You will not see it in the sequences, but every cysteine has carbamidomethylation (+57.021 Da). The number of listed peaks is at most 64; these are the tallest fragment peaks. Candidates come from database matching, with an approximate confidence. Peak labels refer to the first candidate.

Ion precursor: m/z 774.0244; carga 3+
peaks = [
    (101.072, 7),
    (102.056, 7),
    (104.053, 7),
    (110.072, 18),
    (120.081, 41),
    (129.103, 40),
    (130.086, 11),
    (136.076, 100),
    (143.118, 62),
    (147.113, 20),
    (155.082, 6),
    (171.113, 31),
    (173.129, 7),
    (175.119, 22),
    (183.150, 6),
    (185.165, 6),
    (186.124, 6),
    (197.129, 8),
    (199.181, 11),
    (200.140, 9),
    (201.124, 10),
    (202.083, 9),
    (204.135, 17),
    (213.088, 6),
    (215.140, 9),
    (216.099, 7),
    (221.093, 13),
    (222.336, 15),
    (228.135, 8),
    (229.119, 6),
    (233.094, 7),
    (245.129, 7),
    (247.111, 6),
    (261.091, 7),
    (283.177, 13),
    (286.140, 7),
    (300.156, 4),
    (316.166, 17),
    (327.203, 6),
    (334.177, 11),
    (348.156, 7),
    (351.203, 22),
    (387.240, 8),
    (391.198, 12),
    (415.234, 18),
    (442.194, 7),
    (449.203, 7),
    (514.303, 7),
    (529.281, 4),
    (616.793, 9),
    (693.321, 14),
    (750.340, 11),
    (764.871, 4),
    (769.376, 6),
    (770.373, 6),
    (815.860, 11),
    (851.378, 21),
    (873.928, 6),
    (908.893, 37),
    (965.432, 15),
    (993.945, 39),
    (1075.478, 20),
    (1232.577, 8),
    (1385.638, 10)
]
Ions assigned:
147.113 y1
204.135 y2
351.203 y3
1385.638 y12
693.321 y12^2+
750.340 y13^2+
815.860 y14^2+
851.378 y15^2+
908.893 y16^2+
965.432 y17^2+
993.945 y18^2+
1075.478 y19^2+
171.113 b2
334.177 b3
391.198 b4
129.103 y1-H2O
130.086 y1-NH3
186.124 y2-H2O
316.166 b3-H2O
143.118 a2
201.124 ID-CO internal
221.093 YG internal
229.119 ID internal
286.140 GID internal
300.156 IDA internal
449.203 YGID internal
102.056 immonium E
104.053 immonium M
120.081 immonium F
136.076 immonium Y
First choice: AVYGIDAMNPSSRDDFTEFGK
Estimated confidence: very high
Competing matches: none
Molecular formula: C101H150N26O35S | Mass error: +1.6 ppm | Explained intensity: 69% | Taxon: Homo sapiens | Neutral mass: 2319.051 Da

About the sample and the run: Sample source (organism): Homo sapiens. Sample conditions: material: bladder tissue; method: LC-MS/MS, Q Exactive HF. Fragmented by HCD.